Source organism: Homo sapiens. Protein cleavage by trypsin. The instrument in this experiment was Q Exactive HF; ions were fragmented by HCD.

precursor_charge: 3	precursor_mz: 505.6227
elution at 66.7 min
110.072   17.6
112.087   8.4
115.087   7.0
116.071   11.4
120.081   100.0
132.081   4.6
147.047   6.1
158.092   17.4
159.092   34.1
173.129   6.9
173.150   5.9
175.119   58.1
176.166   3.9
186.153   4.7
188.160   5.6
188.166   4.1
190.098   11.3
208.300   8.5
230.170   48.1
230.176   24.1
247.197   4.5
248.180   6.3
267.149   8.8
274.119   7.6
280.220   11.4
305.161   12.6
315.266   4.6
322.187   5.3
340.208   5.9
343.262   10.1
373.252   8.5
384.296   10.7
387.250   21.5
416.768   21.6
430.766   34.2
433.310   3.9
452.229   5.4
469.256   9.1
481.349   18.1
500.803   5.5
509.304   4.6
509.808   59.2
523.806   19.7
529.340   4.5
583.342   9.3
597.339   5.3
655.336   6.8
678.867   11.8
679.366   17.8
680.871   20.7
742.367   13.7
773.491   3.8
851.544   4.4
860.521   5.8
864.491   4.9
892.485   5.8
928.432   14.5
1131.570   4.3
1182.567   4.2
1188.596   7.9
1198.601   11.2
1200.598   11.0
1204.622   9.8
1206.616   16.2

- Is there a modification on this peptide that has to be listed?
  Modified: yes (a TMT 6/10/11-plex tag on the N-terminus and a TMT 6/10/11-plex tag on K1).

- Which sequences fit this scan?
  [TMT6plex]-K[TMT6plex]GESWFFR
Posterior probability: 99%
Competing matches: none found

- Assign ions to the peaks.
    112.087 imm R-NH3
  120.081 imm F
  158.092 y_1-NH3
  159.092 imm W
  175.119 y_1
  230.170 cleaved tag
  274.119 internal SW
  305.161 y_2-NH3
  322.187 y_2
  387.250 b_3++
  430.766 b_4++
  452.229 y_3-NH3
  469.256 y_3
  523.806 b_5++
  597.339 b_6++
  655.336 y_4
  742.367 y_5
  773.491 b_3
  860.521 b_4
  928.432 y_7